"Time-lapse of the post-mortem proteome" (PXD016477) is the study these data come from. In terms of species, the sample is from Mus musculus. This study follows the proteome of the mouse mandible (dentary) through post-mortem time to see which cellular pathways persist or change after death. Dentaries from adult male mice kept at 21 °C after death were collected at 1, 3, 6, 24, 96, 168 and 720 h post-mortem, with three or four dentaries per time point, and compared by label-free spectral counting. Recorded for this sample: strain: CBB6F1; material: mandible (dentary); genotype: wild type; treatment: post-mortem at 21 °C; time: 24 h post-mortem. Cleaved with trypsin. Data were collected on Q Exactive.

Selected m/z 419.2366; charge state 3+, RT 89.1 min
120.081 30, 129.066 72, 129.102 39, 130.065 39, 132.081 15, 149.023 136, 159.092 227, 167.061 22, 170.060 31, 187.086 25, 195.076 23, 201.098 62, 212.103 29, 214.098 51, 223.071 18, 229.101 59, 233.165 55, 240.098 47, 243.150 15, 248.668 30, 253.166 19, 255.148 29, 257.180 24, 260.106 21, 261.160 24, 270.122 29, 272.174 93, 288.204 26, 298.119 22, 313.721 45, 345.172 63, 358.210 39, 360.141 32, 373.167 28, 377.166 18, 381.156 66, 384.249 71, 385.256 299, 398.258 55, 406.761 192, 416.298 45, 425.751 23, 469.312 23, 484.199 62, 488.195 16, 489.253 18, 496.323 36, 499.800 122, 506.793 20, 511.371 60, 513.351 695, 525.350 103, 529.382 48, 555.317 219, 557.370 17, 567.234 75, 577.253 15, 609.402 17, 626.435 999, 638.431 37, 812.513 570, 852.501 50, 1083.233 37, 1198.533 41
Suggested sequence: EQWWLKLRP
Match probability: 99%
PTMs: none
Chemical formula: C61H90N16O13
Calculated monoisotopic mass: 1254.6873 Da
Mass error: +0.5 ppm
Intensity explained: 68%
Measured neutral mass: 1254.688 Da
Fragment assignments: 159.09 (Imm-W), 240.10 (b2-H2O), 248.67 (y4-NH3 2+), 255.15 (y2-NH3), 257.18 (y4 2+), 272.17 (y2), 313.72 (y5 2+), 345.17 (int(WW-CO)), 373.17 (int(WW)), 385.26 (y3), 406.76 (y6 2+), 496.32 (y4-NH3), 499.80 (y7 2+), 511.37 (int(LKLR)), 513.35 (y4), 555.32 (y8-NH3 2+), 626.44 (y5), 812.51 (y6)